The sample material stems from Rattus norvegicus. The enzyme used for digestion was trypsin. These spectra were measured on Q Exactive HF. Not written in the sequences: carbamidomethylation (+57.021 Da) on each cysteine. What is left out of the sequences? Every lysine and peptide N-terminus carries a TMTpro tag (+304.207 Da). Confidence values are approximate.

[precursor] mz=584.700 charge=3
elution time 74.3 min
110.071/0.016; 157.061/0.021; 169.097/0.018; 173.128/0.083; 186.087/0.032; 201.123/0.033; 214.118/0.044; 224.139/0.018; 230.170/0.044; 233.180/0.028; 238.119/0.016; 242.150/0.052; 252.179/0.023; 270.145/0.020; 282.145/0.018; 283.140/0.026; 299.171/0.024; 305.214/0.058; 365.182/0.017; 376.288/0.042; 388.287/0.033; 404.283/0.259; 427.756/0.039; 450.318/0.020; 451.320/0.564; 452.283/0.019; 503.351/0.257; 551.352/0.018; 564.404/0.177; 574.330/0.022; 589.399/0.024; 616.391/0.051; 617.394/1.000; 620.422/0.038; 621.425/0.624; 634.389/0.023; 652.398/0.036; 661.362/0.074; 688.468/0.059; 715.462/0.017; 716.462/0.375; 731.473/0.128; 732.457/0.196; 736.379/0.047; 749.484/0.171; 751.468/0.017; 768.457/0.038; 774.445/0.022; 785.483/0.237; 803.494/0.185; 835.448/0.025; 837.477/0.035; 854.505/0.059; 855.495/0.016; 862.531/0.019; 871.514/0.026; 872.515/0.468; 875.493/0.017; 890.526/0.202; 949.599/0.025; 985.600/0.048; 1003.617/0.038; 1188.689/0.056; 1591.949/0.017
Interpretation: VVNVSSLQGLK 0.99
PTMs: only the fixed ones | Elemental formula: C66[13C]14H140N16[15N]4O22 | Calculated monoisotopic mass: 1751.0802 Da | Bonds covered: 10 of 10 | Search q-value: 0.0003 | Protein match: Carbonyl reductase [NADPH] 3 (Cbr3, B2GV72) | Taxon: Rattus norvegicus | Measured neutral mass: 1751.078 Da | Order not shown by the fragments: none
Matched peaks:
173.128,int SL-CO
186.087,int QG
201.123,int SL
214.118,int VN
242.150,int LQ
299.171,int LQG
305.214,cleaved tag
376.288,a1
404.283,b1
451.320,y1
503.351,b2
564.404,y2
589.399,a3
617.394,b3
621.425,y3
688.468,a4
716.462,b4
731.473,y4-H2O
732.457,y4-NH3
749.484,y4
785.483,b5-H2O
803.494,b5
862.531,a6
872.515,b6-H2O
890.526,b6
949.599,y6
985.600,b7-H2O
1003.617,b7
1188.689,b9